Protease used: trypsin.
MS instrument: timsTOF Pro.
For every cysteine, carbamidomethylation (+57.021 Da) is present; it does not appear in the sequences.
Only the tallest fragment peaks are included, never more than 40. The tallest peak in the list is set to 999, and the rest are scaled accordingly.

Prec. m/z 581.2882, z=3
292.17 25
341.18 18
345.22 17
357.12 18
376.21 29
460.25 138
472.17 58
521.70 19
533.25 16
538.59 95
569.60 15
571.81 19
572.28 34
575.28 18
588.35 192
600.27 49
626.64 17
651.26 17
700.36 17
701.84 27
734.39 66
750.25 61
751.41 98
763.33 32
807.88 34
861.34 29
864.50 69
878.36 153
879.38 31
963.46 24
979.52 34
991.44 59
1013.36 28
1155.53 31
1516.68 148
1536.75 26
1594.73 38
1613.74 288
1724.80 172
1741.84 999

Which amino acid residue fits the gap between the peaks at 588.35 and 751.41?
The spacing of 163.06 matches tyrosine (Y), whose residue mass is 163.06.

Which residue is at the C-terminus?
It is arginine (R).

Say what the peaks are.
{"y3": 345.22, "y4": 460.25, "y5": 588.35, "y6": 751.41, "y6++": 376.21, "y7": 864.50, "y8": 979.52, "y13": 1516.68, "y14": 1613.74, "y14+++": 538.59, "b3": 341.18, "b6": 600.27, "b7": 763.33, "b8": 878.36, "b9": 991.44, "y6-NH3": 734.39, "b8-NH3": 861.34, "precursor-H2O+++": 575.28, "precursor": 1741.84, "internal YK": 292.17, "internal PDGSD": 472.17}

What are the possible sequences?
1. KPDGSDYDIYKDGLR | high, 99%